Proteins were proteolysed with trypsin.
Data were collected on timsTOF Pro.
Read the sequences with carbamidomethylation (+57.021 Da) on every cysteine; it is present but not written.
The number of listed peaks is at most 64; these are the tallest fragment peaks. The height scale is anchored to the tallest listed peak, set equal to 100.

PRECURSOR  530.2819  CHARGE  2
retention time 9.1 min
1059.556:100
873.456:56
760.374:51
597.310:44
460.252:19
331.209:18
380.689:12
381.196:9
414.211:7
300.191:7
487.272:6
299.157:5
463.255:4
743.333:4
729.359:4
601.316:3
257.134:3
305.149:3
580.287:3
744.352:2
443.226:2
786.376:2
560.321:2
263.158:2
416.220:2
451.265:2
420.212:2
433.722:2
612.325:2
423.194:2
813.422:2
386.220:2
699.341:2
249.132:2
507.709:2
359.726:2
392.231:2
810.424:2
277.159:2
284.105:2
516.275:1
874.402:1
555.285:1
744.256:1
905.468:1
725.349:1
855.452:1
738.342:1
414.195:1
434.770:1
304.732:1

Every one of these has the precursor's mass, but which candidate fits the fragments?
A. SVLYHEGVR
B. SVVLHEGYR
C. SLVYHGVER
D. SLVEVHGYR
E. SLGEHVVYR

A fits best.

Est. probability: 0.99
Explained peaks:
ion	m/z
y5^2	299.157
b3	300.191
y3	331.209
y6^2	380.689
LYH internal	414.211
b8^2	443.226
y4	460.252
b4	463.255
y5-NH3	580.287
y5	597.310
b6	729.359
y6	760.374
b7	786.376
y7-H2O	855.452
y7	873.456
precursor	1059.556